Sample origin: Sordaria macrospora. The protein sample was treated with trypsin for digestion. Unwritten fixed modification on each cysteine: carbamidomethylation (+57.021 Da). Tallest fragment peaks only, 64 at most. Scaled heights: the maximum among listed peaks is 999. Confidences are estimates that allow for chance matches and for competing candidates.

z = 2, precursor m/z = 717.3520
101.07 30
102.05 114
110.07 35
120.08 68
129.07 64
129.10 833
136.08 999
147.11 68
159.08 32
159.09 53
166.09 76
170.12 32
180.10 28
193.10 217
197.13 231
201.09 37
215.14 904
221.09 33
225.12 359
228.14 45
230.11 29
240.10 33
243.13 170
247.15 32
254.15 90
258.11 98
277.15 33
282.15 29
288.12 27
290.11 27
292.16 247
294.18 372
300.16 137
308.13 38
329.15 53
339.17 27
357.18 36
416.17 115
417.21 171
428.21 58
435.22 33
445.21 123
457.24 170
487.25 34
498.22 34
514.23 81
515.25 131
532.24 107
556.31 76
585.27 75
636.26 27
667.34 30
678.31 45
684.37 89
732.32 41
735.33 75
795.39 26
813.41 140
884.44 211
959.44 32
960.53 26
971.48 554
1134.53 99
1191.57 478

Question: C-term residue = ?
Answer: F (phenylalanine).

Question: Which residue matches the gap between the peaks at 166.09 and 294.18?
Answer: Difference 128.09, in line with lysine (K) (residue mass 128.09).

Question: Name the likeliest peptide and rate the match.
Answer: ELGYSAEQVYKF - 99%

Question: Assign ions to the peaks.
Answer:
mz,ion
101.07,immonium Q
102.05,a1
120.08,immonium F
136.08,immonium Y
159.08,SA internal
166.09,y1
193.10,GY-CO internal
201.09,AE internal
215.14,a2
221.09,GY internal
225.12,b2-H2O
228.14,QV internal
230.11,EQ-CO internal
240.10,EQ-H2O internal
243.13,b2
258.11,EQ internal
277.15,y2-NH3
282.15,b3-H2O
288.12,SAE internal
290.11,GYS-H2O internal
292.16,YK internal
294.18,y2
300.16,b3
308.13,GYS internal
329.15,AEQ internal
339.17,EQV-H2O internal
357.18,EQV internal
416.17,SAEQ internal
428.21,AEQV internal
445.21,b4-H2O
457.24,y3
532.24,b5-H2O
556.31,y4
667.34,y5-NH3
684.37,y5
732.32,b7-H2O
813.41,y6
884.44,y7
959.44,b9-H2O
971.48,y8
1191.57,y10

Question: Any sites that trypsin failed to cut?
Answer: 1, C-terminal to K11.

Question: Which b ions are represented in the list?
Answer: b2 and b3.

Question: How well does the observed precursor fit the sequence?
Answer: The error is +1.4 ppm, given a calculated m/z of 717.3510.

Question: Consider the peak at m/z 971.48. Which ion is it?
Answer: m/z 971.48 is due to y8, that is, the last 8 residues (SAEQVYKF), charge 1+.